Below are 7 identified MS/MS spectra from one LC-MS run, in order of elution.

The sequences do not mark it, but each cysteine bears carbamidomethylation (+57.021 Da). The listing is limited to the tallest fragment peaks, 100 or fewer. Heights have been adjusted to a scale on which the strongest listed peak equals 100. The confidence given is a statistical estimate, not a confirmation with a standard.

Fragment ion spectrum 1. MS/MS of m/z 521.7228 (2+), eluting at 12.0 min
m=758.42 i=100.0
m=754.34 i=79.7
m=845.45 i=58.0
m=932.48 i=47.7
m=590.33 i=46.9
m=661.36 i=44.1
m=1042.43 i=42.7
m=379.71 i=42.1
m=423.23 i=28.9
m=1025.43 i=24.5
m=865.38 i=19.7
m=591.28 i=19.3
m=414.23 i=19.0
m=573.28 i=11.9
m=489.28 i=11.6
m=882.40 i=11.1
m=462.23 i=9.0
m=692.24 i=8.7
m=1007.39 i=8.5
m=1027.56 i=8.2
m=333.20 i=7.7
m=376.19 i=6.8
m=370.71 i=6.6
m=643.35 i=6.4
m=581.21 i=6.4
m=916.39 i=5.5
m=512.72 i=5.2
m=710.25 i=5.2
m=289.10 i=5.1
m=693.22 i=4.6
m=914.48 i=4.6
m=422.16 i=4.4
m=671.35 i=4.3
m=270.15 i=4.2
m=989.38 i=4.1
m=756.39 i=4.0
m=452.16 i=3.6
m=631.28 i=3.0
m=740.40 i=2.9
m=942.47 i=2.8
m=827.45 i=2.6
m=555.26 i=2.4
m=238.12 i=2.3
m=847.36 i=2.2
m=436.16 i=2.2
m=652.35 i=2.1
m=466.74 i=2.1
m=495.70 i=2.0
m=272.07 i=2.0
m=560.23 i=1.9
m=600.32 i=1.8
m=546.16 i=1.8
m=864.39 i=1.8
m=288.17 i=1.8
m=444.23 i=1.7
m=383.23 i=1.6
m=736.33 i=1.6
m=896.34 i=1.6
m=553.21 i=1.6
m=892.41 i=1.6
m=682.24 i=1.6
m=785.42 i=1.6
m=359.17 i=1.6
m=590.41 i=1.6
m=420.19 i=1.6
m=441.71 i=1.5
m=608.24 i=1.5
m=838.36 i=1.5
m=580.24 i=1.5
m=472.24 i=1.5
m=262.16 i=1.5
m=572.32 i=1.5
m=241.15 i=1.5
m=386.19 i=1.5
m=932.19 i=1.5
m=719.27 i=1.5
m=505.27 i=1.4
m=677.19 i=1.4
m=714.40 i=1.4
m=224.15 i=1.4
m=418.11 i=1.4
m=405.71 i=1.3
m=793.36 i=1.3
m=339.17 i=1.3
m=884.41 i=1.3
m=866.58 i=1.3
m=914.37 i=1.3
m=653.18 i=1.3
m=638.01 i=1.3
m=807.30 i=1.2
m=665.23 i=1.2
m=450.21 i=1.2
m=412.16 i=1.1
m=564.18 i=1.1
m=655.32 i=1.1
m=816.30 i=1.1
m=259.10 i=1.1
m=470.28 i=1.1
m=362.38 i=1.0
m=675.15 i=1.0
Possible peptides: {"CQYEEWK": 0.99}
Modified residues: only the fixed ones; Elemental formula: C46H63N11O15S; Mass error: +8.1 ppm; Intensity explained: 29%; Precursor neutral mass: 1041.431 Da
Marked peaks:
- 754.34: y5
- 1042.43: precursor
- 865.38: y6-NH3
- 591.28: y4
- 882.40: y6
- 462.23: y3
- 692.24: b5-H2O
- 333.20: y2
- 581.21: b4
- 512.72: precursor-H2O++
- 710.25: b5
- 289.10: b2
- 693.22: b5-NH3
- 422.16: int. YEE
- 452.16: b3
- 272.07: b2-NH3
- 864.39: y6-H2O
- 444.23: y3-H2O
- 736.33: y5-H2O
- 896.34: b6
- 608.24: int. YEEW
- 564.18: b4-NH3

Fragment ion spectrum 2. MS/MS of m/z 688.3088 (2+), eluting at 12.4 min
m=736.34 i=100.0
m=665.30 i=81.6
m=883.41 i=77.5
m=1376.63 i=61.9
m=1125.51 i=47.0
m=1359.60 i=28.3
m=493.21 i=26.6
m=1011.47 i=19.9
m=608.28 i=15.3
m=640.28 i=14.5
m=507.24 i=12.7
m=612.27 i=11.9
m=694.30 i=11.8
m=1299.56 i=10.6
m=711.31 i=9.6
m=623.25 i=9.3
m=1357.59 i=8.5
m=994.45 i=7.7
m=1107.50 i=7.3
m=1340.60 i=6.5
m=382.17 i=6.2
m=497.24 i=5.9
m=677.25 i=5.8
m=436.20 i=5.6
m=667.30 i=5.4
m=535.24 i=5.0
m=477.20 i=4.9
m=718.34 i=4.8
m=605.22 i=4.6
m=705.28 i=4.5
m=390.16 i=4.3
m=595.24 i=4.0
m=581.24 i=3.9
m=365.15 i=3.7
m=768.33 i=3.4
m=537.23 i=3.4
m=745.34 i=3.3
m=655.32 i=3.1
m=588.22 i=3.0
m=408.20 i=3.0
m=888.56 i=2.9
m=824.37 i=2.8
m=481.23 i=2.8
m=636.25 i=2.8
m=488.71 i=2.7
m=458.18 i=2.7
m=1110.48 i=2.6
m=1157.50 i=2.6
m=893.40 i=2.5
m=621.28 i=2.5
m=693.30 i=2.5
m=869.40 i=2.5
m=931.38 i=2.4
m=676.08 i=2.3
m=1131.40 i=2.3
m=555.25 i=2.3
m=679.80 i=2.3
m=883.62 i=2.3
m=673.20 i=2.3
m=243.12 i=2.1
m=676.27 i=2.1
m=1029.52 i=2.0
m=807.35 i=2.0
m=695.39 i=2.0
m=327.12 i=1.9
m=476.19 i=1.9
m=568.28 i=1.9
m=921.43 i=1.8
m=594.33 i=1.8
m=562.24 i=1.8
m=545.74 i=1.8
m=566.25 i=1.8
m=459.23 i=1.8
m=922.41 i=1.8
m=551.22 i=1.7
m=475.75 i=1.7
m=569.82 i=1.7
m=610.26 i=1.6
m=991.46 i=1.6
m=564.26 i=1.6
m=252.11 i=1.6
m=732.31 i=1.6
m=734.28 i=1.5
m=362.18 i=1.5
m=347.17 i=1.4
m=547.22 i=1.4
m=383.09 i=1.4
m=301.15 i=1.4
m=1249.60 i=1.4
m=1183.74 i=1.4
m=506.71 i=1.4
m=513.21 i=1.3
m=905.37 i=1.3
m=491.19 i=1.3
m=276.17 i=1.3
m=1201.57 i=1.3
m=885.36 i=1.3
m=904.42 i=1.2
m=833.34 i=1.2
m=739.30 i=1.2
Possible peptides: {"SYNQFAGTACTR": 0.99}
Modified residues: only the fixed ones; Elemental formula: C57H86N18O20S; Mass error: +3.2 ppm; Intensity explained: 58%; Precursor neutral mass: 1374.603 Da
Marked peaks:
- 736.34: y7
- 665.30: y6
- 883.41: y8
- 1125.51: y10
- 493.21: b4
- 1011.47: y9
- 608.28: y5
- 640.28: b5
- 711.31: b6
- 623.25: b5-NH3
- 994.45: y9-NH3
- 1107.50: y10-H2O
- 497.24: y9-H2O++
- 436.20: y3
- 718.34: y7-H2O
- 365.15: b3
- 768.33: b7
- 693.30: b6-H2O
- 679.80: precursor-NH3++
- 922.41: b9-H2O
- 347.17: int. QFA
- 301.15: int. AGTA

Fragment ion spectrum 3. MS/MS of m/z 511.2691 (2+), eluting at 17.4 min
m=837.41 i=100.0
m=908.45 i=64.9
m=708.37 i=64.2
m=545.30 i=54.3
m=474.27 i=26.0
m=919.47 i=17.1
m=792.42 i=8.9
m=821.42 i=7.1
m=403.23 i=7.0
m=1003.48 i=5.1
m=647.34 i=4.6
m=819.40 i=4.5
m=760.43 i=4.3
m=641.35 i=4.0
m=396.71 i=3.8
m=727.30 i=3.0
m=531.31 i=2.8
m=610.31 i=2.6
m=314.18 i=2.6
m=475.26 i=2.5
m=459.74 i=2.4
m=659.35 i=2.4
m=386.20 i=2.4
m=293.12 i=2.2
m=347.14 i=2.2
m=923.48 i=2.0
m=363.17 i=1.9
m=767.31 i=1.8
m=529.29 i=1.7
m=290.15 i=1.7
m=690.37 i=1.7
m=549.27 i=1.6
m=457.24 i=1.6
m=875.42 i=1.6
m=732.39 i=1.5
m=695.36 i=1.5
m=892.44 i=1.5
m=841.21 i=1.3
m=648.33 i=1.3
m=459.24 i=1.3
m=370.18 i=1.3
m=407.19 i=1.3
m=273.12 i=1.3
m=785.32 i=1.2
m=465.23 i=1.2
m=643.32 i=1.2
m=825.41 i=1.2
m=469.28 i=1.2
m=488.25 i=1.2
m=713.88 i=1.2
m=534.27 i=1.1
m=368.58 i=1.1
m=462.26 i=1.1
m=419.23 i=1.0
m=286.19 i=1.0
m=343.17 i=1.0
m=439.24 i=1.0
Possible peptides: {"LAEYAALDR": 0.99}
Modified residues: none; Elemental formula: C45H72N12O15; Mass error: -0.4 ppm; Intensity explained: 75%; Precursor neutral mass: 1020.524 Da
Marked peaks:
- 837.41: y7
- 908.45: y8
- 708.37: y6
- 545.30: y5
- 474.27: y4
- 403.23: y3
- 819.40: y7-H2O
- 314.18: b3
- 386.20: y3-NH3
- 290.15: y2
- 690.37: y6-H2O
- 457.24: y4-NH3
- 732.39: b7
- 273.12: y2-NH3
- 419.23: int. YAAL

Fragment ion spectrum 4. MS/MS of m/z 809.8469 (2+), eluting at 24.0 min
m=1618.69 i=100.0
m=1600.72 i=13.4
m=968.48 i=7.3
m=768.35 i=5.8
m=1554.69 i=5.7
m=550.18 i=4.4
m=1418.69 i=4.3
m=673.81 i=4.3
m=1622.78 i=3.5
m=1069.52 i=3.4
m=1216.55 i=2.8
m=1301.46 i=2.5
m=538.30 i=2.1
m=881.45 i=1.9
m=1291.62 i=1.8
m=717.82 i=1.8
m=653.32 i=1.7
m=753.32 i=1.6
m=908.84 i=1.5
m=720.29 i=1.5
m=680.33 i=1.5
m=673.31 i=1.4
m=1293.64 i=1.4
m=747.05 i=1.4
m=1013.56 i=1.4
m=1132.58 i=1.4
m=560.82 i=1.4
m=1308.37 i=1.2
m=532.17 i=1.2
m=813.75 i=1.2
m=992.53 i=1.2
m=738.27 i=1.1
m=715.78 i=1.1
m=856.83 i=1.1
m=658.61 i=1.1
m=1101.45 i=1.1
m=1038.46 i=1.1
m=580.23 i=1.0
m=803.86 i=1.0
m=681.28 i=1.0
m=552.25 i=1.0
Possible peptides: {"SGEEM(+15.99)TSLDDYISR": 0.99}
Modified residues: oxidation on M5; Elemental formula: C65H103N17O29S; Mass error: -2.2 ppm; Intensity explained: 68%; Precursor neutral mass: 1617.679 Da
Marked peaks:
- 1618.69: precursor
- 968.48: y8
- 768.35: y6
- 550.18: b5
- 1069.52: y9
- 1216.55: y10
- 538.30: y4
- 881.45: y7
- 653.32: y5
- 673.31: y11++
- 532.17: b5-H2O
- 738.27: b7

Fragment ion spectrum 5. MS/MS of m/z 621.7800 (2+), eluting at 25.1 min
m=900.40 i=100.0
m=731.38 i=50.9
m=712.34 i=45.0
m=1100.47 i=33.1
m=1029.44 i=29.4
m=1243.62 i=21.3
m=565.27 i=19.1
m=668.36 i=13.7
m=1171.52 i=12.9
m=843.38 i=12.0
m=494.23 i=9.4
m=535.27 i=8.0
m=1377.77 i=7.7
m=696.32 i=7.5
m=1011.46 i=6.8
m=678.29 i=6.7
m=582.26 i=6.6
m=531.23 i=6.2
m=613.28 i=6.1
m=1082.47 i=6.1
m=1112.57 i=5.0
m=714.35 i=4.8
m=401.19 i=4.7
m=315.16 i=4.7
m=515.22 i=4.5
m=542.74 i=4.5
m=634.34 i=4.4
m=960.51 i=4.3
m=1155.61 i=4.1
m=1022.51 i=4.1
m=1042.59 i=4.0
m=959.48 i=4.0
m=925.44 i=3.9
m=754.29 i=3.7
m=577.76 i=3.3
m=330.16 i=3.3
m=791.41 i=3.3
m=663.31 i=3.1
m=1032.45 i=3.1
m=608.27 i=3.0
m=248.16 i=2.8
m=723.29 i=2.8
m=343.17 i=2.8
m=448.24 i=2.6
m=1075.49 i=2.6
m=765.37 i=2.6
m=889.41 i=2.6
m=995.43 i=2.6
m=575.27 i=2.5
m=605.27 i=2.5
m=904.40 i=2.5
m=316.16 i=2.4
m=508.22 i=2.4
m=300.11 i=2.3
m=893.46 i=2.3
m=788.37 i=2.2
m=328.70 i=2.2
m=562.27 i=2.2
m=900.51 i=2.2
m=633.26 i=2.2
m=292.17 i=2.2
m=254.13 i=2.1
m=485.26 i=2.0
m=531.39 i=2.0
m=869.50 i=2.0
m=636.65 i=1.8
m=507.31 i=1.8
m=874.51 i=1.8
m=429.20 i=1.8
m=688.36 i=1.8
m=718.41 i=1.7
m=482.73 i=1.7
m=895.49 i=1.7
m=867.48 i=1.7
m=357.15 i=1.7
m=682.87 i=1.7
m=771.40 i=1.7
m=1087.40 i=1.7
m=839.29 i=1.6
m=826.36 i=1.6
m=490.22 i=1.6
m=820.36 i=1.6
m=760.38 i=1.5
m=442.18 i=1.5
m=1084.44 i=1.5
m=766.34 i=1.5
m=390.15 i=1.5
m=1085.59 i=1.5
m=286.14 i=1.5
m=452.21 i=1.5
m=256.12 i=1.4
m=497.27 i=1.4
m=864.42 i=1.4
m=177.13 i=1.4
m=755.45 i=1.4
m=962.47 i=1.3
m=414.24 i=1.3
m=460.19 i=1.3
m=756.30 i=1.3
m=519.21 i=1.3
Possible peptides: {"AAAEGMFADMTK": 0.99}
Modified residues: none; Elemental formula: C52H83N13O18S2; Mass error: +2.7 ppm; Intensity explained: 46%; Precursor neutral mass: 1241.545 Da
Marked peaks:
- 900.40: y8
- 712.34: y6
- 1100.47: y10
- 1029.44: y9
- 565.27: y5
- 1171.52: y11
- 843.38: y7
- 494.23: y4
- 678.29: b7
- 1082.47: y10-H2O
- 248.16: y2
- 826.36: y7-NH3

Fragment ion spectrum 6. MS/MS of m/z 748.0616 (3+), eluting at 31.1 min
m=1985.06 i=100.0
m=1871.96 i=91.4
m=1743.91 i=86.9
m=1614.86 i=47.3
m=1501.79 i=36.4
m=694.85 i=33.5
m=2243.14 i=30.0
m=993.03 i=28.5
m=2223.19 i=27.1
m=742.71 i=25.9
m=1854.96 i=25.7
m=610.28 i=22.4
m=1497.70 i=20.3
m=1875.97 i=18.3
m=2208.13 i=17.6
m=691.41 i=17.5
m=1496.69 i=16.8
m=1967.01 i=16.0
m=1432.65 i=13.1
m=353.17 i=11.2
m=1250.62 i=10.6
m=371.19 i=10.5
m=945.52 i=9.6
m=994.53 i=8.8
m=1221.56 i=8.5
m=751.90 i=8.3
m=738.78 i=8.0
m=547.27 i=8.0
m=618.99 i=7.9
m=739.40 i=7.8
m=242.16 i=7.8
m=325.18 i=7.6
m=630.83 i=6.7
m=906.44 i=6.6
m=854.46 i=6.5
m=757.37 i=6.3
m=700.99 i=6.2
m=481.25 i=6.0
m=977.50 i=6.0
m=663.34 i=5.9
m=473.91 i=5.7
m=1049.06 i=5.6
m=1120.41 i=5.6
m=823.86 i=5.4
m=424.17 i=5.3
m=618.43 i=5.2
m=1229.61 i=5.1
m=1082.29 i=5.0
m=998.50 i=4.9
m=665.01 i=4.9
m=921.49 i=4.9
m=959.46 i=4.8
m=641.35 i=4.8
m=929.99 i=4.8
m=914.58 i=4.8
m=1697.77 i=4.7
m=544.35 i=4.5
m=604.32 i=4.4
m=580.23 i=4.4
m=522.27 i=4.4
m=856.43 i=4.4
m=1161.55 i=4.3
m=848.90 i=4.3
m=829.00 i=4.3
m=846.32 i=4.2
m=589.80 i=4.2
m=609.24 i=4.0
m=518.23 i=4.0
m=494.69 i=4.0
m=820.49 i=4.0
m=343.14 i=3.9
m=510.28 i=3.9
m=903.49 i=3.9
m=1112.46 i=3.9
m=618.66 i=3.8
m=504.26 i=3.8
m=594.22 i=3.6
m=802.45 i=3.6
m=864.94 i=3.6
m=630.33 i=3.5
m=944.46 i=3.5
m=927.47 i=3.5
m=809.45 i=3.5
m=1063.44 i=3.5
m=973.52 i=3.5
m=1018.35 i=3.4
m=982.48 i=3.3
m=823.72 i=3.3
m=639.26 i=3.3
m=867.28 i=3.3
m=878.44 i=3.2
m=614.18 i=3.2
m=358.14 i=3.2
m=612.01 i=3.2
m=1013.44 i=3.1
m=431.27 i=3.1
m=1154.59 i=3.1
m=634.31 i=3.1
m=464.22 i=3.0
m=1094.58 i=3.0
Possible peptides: {"EQIQELIEENAALKEEVEK": 0.98}
Modified residues: none; Elemental formula: C96H160N24O37; Mass error: +11.3 ppm; Intensity explained: 49%; Precursor neutral mass: 2241.163 Da
Marked peaks:
- 1985.06: y17
- 1871.96: y16
- 1743.91: y15
- 1614.86: y14
- 1501.79: y13
- 694.85: y12++
- 993.03: y17++
- 1854.96: y16-NH3
- 610.28: b5-H2O
- 1967.01: b17
- 371.19: b3
- 945.52: y8
- 854.46: b7
- 504.26: y4
- 630.33: y11++
- 927.47: y16-H2O++

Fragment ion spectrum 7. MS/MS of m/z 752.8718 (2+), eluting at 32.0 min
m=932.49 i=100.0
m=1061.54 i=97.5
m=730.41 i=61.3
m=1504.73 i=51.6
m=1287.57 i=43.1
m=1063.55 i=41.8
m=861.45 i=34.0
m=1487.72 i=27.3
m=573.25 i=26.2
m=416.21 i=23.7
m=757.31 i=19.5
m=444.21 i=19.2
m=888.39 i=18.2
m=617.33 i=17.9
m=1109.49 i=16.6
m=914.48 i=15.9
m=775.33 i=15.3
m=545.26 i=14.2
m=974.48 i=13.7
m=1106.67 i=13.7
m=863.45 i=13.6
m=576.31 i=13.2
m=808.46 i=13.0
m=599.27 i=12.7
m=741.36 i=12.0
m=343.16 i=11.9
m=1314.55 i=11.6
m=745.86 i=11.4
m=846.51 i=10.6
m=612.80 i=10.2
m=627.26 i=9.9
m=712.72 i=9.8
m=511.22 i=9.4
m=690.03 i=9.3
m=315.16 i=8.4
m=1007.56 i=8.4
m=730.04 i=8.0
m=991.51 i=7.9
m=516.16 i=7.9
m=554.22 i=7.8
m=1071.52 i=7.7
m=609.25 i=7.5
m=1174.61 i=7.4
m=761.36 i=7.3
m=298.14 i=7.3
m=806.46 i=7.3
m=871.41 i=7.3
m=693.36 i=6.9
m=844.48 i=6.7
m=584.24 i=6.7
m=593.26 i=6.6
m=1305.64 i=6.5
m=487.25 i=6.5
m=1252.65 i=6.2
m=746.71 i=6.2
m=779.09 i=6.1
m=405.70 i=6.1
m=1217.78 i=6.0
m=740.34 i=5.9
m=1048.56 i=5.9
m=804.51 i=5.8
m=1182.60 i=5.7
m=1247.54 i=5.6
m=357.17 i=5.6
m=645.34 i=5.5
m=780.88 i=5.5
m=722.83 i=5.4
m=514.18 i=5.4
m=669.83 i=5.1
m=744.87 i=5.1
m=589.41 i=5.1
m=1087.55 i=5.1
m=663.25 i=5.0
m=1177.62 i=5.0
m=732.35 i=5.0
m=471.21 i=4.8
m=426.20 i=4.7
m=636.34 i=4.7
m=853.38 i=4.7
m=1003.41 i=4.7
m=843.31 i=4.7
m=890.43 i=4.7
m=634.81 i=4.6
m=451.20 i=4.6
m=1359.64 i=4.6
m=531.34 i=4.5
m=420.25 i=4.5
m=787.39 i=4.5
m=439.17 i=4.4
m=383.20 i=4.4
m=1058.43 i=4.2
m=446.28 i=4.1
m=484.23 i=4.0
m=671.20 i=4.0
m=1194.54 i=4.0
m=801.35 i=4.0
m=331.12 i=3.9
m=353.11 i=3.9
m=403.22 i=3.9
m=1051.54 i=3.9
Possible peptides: {"TDNLEAMLNGGLEK": 0.90}
Modified residues: none; Elemental formula: C62H105N17O24S; Mass error: +3.4 ppm; Intensity explained: 43%; Precursor neutral mass: 1503.729 Da
Marked peaks:
- 932.49: y9
- 1061.54: y10
- 730.41: y7
- 1504.73: precursor
- 861.45: y8
- 573.25: b5
- 757.31: b7-H2O
- 444.21: b4
- 617.33: y6
- 914.48: y9-H2O
- 775.33: b7
- 545.26: a5
- 343.16: int. DNL
- 627.26: b6-NH3
- 1174.61: y11
- 426.20: b4-H2O
- 331.12: b3

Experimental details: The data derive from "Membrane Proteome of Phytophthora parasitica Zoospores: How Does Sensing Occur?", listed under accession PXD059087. The material is from Phytophthora nicotianae. Experimental condition: material: zoospore flagella membrane fraction; time: zoospore stage; medium: V8 liquid medium, then 2% water agar for 7 days, zoospores released in water; extract: membrane-enriched (Mem-PER), SDS-PAGE gel band in-gel tryptic digest. Peptides were generated by digestion with trypsin. For these measurements the instrument was timsTOF Pro.